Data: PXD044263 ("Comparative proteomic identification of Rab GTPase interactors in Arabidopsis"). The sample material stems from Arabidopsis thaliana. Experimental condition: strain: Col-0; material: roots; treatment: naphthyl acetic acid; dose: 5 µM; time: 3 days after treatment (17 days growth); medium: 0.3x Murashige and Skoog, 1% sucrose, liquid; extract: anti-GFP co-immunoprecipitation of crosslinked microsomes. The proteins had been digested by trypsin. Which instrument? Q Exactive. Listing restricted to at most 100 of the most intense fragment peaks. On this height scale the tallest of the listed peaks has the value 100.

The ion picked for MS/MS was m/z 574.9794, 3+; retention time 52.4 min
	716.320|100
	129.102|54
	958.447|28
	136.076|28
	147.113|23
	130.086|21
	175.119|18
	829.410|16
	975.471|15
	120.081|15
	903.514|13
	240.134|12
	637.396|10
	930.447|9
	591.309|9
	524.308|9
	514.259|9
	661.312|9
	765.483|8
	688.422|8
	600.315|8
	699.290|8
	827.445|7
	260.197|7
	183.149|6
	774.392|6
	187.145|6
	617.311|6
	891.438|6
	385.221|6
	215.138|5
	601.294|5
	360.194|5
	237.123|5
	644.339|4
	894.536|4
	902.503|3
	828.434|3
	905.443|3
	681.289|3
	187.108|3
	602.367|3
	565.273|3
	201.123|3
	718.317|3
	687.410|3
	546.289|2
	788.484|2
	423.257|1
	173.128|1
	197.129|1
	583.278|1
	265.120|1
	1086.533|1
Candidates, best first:
* RVEESDIEKLTYLK, near certain, 99%
PTMs: none; Chemical formula: C76H127N19O26; Calculated monoisotopic mass: 1721.9200 Da; Share of listed intensity explained: 70%; Bonds covered: 11 of 13; Measured neutral mass: 1721.916 Da; Residues whose order the peaks leave open: R1-E3
Fragment matches: {"716.320": "b6", "129.102": "y1-H2O", "958.447": "b8", "136.076": "imm. Y", "147.113": "y1", "130.086": "y1-NH3", "829.410": "b7", "637.396": "y5", "930.447": "a8", "591.309": "b10-H2O++", "524.308": "y4", "514.259": "b4", "765.483": "y6", "600.315": "b10++", "699.290": "b6-NH3", "260.197": "y2", "187.145": "internal-LT-CO", "385.221": "b3", "215.138": "internal-LT", "601.294": "b5", "237.123": "internal-TY-CO", "894.536": "y7", "423.257": "y3", "197.129": "internal-LT-H2O", "583.278": "b5-H2O", "265.120": "internal-TY", "1086.533": "b9"}